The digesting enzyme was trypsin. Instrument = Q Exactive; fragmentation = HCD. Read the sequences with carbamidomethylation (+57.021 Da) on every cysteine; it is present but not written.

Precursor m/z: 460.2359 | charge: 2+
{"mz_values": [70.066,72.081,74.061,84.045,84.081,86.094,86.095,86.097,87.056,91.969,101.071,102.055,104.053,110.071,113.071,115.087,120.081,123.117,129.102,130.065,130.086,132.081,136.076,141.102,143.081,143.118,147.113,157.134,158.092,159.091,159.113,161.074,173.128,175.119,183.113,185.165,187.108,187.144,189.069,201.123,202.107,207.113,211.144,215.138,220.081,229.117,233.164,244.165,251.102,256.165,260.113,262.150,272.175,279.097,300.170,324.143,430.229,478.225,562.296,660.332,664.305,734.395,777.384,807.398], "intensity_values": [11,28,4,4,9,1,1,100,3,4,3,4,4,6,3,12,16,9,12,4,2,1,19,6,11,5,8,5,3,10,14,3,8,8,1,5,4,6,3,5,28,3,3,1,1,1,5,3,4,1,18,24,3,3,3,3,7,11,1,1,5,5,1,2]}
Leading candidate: AALWTDSR - 0.95
Modifications: none | Molecular formula: C40H62N12O13 | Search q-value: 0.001 | Measured neutral mass: 918.457 Da
What each peak is: y1 175.12; y2 262.15; y4 478.23; y5 664.31; y6 777.38; b2 143.08; b3 256.17; y1-NH3 158.09; y5-NH3(2+) 324.14; a2 115.09; imm. T 74.06; imm. L/I 86.10; imm. W 159.09